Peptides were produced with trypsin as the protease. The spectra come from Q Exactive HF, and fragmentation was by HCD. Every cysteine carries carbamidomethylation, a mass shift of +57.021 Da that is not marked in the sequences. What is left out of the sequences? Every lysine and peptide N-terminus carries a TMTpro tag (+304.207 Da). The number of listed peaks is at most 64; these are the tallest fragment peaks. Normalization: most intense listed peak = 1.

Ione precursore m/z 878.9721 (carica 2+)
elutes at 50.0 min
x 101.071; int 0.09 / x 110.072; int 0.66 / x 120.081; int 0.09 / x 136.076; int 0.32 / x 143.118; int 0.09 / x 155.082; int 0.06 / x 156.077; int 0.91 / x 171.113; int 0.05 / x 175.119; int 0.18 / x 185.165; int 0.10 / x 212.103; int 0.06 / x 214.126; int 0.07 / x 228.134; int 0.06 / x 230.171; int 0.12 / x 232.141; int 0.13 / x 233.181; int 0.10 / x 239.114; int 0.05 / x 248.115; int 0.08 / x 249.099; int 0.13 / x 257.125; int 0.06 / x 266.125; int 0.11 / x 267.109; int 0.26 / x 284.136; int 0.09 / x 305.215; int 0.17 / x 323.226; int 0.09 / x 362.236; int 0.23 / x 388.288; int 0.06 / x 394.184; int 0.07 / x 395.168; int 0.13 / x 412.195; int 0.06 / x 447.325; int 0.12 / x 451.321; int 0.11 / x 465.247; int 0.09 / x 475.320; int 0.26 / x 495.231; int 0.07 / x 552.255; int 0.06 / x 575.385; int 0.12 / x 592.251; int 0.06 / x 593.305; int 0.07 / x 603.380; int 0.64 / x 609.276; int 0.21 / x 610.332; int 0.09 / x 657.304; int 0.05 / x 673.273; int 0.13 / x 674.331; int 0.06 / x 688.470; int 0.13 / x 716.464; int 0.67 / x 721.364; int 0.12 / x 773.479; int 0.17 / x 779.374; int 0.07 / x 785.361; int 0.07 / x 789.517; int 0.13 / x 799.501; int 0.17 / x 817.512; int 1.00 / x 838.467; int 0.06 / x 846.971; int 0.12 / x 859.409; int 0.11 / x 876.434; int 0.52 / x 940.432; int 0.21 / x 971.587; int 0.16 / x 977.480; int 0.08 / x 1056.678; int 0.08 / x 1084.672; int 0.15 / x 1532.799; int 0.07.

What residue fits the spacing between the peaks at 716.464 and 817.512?
They sit 101.048 apart, and that matches threonine (T) (residue mass 101.048).

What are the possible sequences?
GLQLTPGIGGM(+15.99)QQH - 99%

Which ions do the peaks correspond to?
156.077 y1 | 284.136 y2 | 412.195 y3 | 673.273 y6 | 940.432 y9 | 362.236 b1 | 475.320 b2 | 603.380 b3 | 716.464 b4 | 817.512 b5 | 971.587 b7 | 1084.672 b8 | 266.125 y2-H2O | 267.109 y2-NH3 | 394.184 y3-H2O | 395.168 y3-NH3 | 495.231 y4-CH4SO | 552.255 y5-CH4SO | 609.276 y6-CH4SO | 876.434 y9-CH4SO | 977.480 y10-CH4SO | 799.501 b5-H2O | 447.325 a2 | 575.385 a3 | 688.470 a4 | 789.517 a5 | 1056.678 a8 | 846.971 precursor-CH4SO++ | 143.118 internal-GI-CO | 155.082 internal-PG | 171.113 internal-GI | 228.134 internal-GIG | 257.125 internal-QQ | 101.071 imm(Q) | 110.072 imm(H) | 305.215 intact tag

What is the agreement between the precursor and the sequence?
The computed m/z is 878.9704; the error is therefore +1.9 ppm.

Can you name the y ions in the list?
y1, y2, y3, y6 and y9.

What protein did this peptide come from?
Nucleoprotein TPR (TPR, P12270), residues 2112 to 2125.

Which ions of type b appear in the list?
b1, b2, b3, b4, b5, b7 and b8.